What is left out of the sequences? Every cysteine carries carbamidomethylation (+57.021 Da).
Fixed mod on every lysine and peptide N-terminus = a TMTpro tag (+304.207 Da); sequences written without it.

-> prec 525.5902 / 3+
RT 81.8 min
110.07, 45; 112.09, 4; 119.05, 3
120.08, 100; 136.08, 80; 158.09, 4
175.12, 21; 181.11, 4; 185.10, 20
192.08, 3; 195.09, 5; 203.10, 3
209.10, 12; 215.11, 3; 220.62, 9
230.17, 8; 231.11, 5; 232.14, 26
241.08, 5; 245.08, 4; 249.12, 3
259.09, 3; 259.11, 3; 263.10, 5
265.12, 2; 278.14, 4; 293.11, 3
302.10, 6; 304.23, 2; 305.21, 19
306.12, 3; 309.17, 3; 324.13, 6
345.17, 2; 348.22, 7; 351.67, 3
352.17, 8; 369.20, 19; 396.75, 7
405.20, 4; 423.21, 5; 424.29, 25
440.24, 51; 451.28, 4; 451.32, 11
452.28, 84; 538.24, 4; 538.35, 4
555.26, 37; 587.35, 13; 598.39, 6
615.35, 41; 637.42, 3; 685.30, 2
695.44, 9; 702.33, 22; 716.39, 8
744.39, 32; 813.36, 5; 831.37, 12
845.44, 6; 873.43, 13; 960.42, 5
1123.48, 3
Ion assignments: {"175.12": "y1 +R", "232.14": "y2 +G", "369.20": "y3 +H", "185.10": "y3++", "440.24": "y4 +A", "220.62": "y4++", "555.26": "y5 +D", "278.14": "y5++", "702.33": "y6 +F", "351.67": "y6++", "831.37": "y7 +E", "960.42": "y8 +E", "1123.48": "y9 +Y", "452.28": "b1 +F", "615.35": "b2 +Y", "744.39": "b3 +E", "873.43": "b4 +E", "158.09": "y1-NH3", "215.11": "y2-NH3", "352.17": "y3-NH3", "423.21": "y4-NH3", "538.24": "y5-NH3", "685.30": "y6-NH3", "813.36": "y7-H2O", "424.29": "a1", "587.35": "a2", "716.39": "a3", "845.44": "a4", "181.11": "internal AH-CO", "195.09": "internal HG", "209.10": "internal AH", "241.08": "internal EE-H2O", "259.09": "internal EE", "263.10": "internal FD", "265.12": "internal YE-CO", "293.11": "internal YE", "324.13": "internal DAH", "110.07": "imm. H", "112.09": "imm. R-NH3", "120.08": "imm. F", "136.08": "imm. Y", "305.21": "whole tag"}
Candidate peptides:
#1 FYEEFDAHGR, probability 99%
PTMs: only the fixed ones | Chemical formula: C66[13C]7H100N16[15N]2O21 | Explained intensity: 88% | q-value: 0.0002 | Taxon: Homo sapiens | Neutral mass: 1573.749 Da

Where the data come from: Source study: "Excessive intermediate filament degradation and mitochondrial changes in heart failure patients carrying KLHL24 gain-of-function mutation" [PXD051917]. Taxon: Homo sapiens. The proteins underwent trypsin digestion. Which instrument and fragmentation? Orbitrap Exploris 480 and HCD.